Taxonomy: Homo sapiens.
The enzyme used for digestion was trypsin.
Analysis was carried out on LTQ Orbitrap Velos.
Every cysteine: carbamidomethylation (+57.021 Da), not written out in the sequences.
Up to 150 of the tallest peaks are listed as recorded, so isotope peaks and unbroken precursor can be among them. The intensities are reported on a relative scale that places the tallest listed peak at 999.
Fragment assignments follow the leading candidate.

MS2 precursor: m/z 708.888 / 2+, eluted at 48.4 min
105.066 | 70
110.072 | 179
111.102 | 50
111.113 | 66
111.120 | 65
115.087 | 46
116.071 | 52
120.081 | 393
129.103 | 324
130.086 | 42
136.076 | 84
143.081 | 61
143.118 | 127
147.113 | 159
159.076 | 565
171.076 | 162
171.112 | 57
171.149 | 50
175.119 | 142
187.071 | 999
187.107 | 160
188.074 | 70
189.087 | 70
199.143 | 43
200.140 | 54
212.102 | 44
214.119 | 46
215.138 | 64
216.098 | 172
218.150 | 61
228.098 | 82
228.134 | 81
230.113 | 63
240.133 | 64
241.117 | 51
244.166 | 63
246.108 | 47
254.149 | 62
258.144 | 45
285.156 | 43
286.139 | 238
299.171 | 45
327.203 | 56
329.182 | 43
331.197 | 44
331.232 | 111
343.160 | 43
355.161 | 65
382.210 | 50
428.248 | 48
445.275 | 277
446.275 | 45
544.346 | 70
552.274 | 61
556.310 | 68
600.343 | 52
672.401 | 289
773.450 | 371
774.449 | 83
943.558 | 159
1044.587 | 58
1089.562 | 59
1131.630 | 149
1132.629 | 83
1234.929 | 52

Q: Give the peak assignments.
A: 129.103 (y1-H2O+), 130.086 (y1-NH3+), 143.118 (int. AV-CO), 147.113 (y1+), 159.076 (a2+), 171.076 (int. ST-H2O), 171.112 (int. AV), 187.071 (b2+), 187.107 (int. VS), 188.074 (b2+ isotope), 189.087 (int. ST), 200.140 (y2-H2O+), 212.102 (int. TGA-H2O), 214.119 (int. VN), 215.138 (int. LT), 218.150 (y2+), 228.098 (int. STG-H2O), 228.134 (int. NL), 230.113 (int. TGA), 246.108 (int. STG), 258.144 (a3+), 285.156 (int. AVN), 286.139 (b3+), 299.171 (int. NLA), 327.203 (int. VNL), 329.182 (int. GLTG), 331.232 (y3+), 355.161 (b4-H2O+), 428.248 (y4-NH3+), 445.275 (y4+), 446.275 (y4+ isotope), 544.346 (y5+), 672.401 (y7+), 773.450 (y8+), 774.449 (y8+ isotope), 943.558 (y10+), 1131.630 (y12+), 1132.629 (y12+ isotope)

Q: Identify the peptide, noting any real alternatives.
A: DAVSTGLTGAVNLAK (99%)

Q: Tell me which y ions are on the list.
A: y1, y2, y3, y4, y5, y7, y8, y10 and y12.